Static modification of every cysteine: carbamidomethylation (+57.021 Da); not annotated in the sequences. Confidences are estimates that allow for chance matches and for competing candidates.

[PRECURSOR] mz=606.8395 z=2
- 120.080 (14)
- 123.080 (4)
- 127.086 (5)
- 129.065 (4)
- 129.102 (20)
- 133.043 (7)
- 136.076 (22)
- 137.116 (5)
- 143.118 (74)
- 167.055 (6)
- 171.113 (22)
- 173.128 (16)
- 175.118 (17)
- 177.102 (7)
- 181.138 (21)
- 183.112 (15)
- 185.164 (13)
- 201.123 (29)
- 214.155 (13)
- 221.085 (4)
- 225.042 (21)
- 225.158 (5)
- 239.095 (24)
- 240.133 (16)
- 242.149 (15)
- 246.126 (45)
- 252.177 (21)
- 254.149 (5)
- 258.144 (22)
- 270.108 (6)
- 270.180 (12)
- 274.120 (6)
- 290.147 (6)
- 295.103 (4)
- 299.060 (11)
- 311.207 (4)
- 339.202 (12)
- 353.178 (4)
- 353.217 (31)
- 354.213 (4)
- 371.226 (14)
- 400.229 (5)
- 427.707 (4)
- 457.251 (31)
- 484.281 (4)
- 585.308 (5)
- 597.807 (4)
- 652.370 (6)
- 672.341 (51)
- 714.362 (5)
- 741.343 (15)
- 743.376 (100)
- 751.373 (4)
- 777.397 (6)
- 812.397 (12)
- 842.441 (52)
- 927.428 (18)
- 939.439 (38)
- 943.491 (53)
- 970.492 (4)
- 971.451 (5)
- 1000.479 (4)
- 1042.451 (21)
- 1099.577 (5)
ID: LGVTVASQGPAGR
Confidence: 0.99
Not ruled out: n/a
Elemental formula: C51H89N17O17
Error: +1.8 ppm
Matched intensity: 54%
Protein match: Integrin alpha-3 (ITGA3, P26006)
Protein positions: 124-136
Ion assignments: 129.065: internal-AG, 143.118: a2, 171.113: b2, 173.128: internal-VT-CO, 175.118: y1, 183.112: internal-VT-H2O, 201.123: internal-VT, 240.133: internal-GVT-H2O, 258.144: internal-GVT, 270.180: b3, 353.217: b4-H2O, 371.226: b4, 400.229: y4, 457.251: y5, 585.308: y6, 672.341: y7, 743.376: y8, 842.441: y9, 943.491: y10, 1099.577: y12

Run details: Taxon: Homo sapiens. Fragmentation by HCD.